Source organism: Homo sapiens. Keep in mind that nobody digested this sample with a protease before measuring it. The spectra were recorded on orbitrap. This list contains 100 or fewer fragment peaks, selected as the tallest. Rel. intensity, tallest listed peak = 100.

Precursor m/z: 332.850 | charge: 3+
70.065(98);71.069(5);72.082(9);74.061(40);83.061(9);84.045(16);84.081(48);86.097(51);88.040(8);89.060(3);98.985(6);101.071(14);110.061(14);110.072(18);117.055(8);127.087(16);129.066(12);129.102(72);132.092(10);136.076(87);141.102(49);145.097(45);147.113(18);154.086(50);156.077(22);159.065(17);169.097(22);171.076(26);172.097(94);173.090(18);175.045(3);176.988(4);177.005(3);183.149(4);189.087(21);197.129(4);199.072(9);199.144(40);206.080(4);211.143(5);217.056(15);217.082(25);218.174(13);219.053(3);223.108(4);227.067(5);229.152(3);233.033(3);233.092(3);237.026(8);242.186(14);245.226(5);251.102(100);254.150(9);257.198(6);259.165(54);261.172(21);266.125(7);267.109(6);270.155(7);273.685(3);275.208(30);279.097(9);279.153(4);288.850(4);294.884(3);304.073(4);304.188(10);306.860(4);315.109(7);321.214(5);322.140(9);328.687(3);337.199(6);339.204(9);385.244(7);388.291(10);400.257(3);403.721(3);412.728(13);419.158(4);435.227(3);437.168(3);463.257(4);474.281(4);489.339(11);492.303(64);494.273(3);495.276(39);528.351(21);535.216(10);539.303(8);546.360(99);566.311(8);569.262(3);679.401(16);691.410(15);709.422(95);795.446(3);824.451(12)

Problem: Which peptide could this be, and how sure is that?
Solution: ATDYGTIKK
How sure: 0.99
Other possibilities: none close

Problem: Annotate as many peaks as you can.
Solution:
  147.11 y1
  74.06 y1^2+
  275.21 y2
  388.29 y3
  489.34 y4
  546.36 y5
  273.69 y5^2+
  709.42 y6
  824.45 y7
  412.73 y7^2+
  463.26 y8^2+
  173.09 b2
  129.10 y1-H2O
  257.20 y2-H2O
  528.35 y5-H2O
  691.41 y6-H2O
  403.72 y7-H2O^2+
  145.10 a2
  322.14 int. YGT
  400.26 int. GTIK
  437.17 int. TDYG
  84.08 Imm-K-NH3
  86.10 Imm-L/I
  88.04 Imm-D
  136.08 Imm-Y

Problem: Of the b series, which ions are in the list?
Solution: b2.

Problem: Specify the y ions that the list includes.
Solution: y1, y2, y3, y4, y5, y6, y7 and y8.

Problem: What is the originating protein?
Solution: Semaphorin-5A (SEMA5A, Q13591), residues 423 to 431.